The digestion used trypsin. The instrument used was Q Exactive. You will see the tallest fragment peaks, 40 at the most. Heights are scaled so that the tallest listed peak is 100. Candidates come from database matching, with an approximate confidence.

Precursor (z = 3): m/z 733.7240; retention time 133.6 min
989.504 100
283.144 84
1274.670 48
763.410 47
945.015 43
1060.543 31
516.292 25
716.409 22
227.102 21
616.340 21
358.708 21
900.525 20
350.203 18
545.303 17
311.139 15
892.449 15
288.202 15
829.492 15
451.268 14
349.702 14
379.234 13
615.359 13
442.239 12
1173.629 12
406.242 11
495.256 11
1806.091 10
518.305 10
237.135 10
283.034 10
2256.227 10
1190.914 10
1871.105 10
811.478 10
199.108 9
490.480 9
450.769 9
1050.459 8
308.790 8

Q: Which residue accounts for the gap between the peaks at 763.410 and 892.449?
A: Between the peaks lies a gap of 129.039, matching glutamate (E), for which the residue mass is 129.043.

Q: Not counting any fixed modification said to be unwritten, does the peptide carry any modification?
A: No, none.

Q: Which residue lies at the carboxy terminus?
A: Residue: arginine (R).

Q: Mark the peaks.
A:
288.20  y2 +LR
545.30  y4 +QE
616.34  y5 +A
763.41  y6 +F
892.45  y7 +E
989.50  y8 +P
495.26  y8^2+
1060.54  y9 +A
1173.63  y10 +L
1274.67  y11 +T
945.02  y17^2+
311.14  b2 +YF
283.14  a2
199.11  int. PE-CO
227.10  int. PE
237.14  int. HV
379.23  int. PPAL
451.27  int. LHVT
516.29  int. PPALH
518.31  int. PALHV
615.36  int. PPALHV

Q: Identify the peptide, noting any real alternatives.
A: YFPPALHVTLAPEFAQELR
Estimated probability: 99%
Close rivals: none